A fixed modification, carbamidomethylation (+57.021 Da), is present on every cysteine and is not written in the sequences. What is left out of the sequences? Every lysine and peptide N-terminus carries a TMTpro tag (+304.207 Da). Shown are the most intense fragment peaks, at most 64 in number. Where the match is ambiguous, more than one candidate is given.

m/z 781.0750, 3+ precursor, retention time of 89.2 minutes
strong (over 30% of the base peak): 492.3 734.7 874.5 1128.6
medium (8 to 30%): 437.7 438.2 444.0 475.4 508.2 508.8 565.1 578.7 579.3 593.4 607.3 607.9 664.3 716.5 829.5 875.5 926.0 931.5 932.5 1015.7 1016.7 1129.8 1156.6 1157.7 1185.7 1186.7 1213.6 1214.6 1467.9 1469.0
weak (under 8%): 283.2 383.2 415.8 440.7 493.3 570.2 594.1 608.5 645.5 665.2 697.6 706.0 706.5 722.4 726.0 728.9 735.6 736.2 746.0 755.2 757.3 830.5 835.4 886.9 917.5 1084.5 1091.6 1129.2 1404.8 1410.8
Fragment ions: y4+ at 492.3, y5+ +D at 607.3, y6+ +G at 664.3, y8+ +PP(ox) at 874.5, y8++ at 437.7, y9+ +G at 931.5, y11+ +PQ at 1156.6, y11++ at 578.7, y12+ +G at 1213.6, b2+ +GL at 475.4, b4+ +P(ox)G at 645.5, b5+ +A at 716.5, b6+ +L at 829.5, b7++ +G at 444.0, b8+ +E at 1015.7, b9+ +I at 1128.6, b9++ at 565.1, b10+ +G at 1185.7, b10++ at 593.4, b12+ +PQ at 1410.8, b12++ at 706.0, b13+ +G at 1467.9, b13++ at 734.7, y4+ M+1 at 493.3, y6+ M+1 at 665.2, y8+ M+1 at 875.5, y9+ M+1 at 932.5, b8+ M+1 at 1016.7, y11+ M+1 at 1157.7, b10+ M+1 at 1186.7, y12+ M+1 at 1214.6
What it could be:
* GLP(ox)GALGEIGPQGPP(ox)GDP(ox)GFR (favoured)
Neutral mass: 2340.203 Da

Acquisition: The sample originates from Mus musculus. Experimental condition: material: retina; mixed conditions: nine mouse strains at 4, 12 and 18 months, both sexes, plus pooled carrier channel. Protease for the digest: trypsin. For these measurements the instrument was Orbitrap Eclipse and fragmentation was done by CID. Expect fragment mass errors of up to 0.5 m/z.